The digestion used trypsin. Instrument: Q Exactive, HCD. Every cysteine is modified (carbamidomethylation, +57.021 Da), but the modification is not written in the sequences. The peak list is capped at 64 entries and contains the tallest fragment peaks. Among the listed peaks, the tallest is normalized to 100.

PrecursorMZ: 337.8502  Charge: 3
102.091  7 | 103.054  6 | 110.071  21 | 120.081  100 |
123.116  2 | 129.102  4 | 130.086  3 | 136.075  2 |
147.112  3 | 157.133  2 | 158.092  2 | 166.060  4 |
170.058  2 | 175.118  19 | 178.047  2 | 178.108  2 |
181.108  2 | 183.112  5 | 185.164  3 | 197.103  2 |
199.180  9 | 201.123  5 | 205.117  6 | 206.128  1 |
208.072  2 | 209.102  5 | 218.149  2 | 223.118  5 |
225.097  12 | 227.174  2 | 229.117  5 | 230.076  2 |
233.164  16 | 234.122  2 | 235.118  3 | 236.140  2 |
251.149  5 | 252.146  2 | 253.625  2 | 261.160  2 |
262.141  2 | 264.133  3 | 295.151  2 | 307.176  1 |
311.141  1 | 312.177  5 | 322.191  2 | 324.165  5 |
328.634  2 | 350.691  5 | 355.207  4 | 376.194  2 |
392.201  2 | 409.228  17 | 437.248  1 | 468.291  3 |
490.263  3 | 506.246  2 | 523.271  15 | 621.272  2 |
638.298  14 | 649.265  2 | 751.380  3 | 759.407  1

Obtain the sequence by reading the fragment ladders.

From precursor m/z 337.8502 and charge 3+, the neutral mass comes to 1010.529 Da.

The y ions, taken from the C-terminus, build up from water plus a proton (19.018):
y1 175.118: +156.100 = R
y2 312.177: +137.059 = H
y3 409.228: +97.051 = P
y4 523.271: +114.043 = N
y5 638.298: +115.027 = D
y6 751.380: +113.082 = L/I
What is left from the last y ion to MH+: 260.16 = a gap that fits F + L/I (order open)

Result: (260.16 Da)LDNPHR, incomplete where a mass is shown. L stands for leucine or isoleucine, which have the same mass.

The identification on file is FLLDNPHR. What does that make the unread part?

FL accounts for the 260.16 gap (calc. 260.152).
Peptide mass: 1010.530 Da (calculated).

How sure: 99%
Peak labels: 110.071 is imm. H, 120.081 is imm. F, 158.092 is y1-NH3, 175.118 is y1, 199.180 is internal LL-CO, 201.123 is internal LD-CO, 205.117 is y3 2+, 227.174 is internal LL, 229.117 is internal LD, 230.076 is internal DN, 233.164 is a2, 235.118 is internal PH, 253.625 is y4-NH3 2+, 261.160 is b2, 262.141 is y4 2+, 295.151 is y2-NH3, 311.141 is y5-NH3 2+, 312.177 is y2, 376.194 is y6 2+, 392.201 is y3-NH3, 409.228 is y3, 506.246 is y4-NH3, 523.271 is y4, 621.272 is y5-NH3, 638.298 is y5, 751.380 is y6